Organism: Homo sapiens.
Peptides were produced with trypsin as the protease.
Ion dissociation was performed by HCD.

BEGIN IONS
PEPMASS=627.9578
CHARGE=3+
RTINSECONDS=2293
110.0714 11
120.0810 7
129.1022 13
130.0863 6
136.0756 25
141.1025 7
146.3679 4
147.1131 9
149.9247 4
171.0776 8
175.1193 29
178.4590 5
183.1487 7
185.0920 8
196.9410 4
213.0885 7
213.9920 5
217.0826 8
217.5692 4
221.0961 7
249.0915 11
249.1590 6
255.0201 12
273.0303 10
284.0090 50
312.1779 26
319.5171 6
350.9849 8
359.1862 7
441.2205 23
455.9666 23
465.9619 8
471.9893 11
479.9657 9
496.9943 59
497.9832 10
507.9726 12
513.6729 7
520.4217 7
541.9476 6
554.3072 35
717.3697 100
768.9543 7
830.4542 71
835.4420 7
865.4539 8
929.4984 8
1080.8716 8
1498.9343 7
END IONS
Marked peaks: 175.1193 y1; 312.1779 y2; 441.2205 y3; 554.3072 y4; 717.3697 y5; 359.1862 y5^2; 830.4542 y6; 249.0915 b2; 185.0920 b2-CH4SO; 221.0961 a2; 217.0826 int. ES; 110.0714 Imm-H; 136.0756 Imm-Y
First choice: M(ox)TEESEETVLYIEHR
Confidence: firm, 99%
Modified residues: oxidation on M1
Chemical formula: C79H124N20O31S
Calculated mass: 1880.8462 Da
Share of listed intensity explained: 49%
Bonds covered: 7 of 14
Protein: Zinc finger protein 574 (ZNF574, Q6ZN55)
Neutral mass: 1880.852 Da